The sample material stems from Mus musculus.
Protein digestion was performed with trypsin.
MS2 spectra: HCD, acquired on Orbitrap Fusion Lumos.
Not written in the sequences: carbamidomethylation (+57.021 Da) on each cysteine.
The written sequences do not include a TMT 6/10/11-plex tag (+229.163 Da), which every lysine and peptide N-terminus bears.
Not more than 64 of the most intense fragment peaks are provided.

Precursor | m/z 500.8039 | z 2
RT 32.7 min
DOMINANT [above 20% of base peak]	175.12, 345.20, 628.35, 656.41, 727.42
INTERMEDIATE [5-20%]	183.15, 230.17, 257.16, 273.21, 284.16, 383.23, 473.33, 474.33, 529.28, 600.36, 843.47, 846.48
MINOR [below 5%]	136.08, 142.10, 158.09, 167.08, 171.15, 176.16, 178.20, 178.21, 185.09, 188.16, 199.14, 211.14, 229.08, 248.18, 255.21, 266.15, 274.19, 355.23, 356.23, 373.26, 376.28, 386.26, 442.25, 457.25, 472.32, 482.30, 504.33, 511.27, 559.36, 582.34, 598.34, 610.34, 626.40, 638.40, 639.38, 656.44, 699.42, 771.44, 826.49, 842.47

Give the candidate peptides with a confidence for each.
DPSVVVR, probability 0.99

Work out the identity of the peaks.
y1-NH3 at 158.09, internal PS-H2O at 167.08, internal VV-CO at 171.15, y1 at 175.12, internal PS at 185.09, internal VV at 199.14, whole tag at 230.17, y2-NH3 at 257.16, internal PSV-H2O at 266.15, y2 at 274.19, internal PSV at 284.16, b1 at 345.20, y3-NH3 at 356.23, y3 at 373.26, internal PSVV at 383.23, b2 at 442.25, y4 at 472.32, internal PSVVV at 482.30, b3-H2O at 511.27, b3 at 529.28, y5 at 559.36, a4 at 600.36, b4-H2O at 610.34, b4 at 628.35, y6-H2O at 638.40, y6-NH3 at 639.38, y6 at 656.41, a5 at 699.42, b5 at 727.42, b6 at 826.49

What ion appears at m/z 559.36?
m/z 559.36 corresponds to y5, i.e. the last 5 residues (SVVVR), charge 1+.

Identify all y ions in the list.
y1, y2, y3, y4, y5 and y6.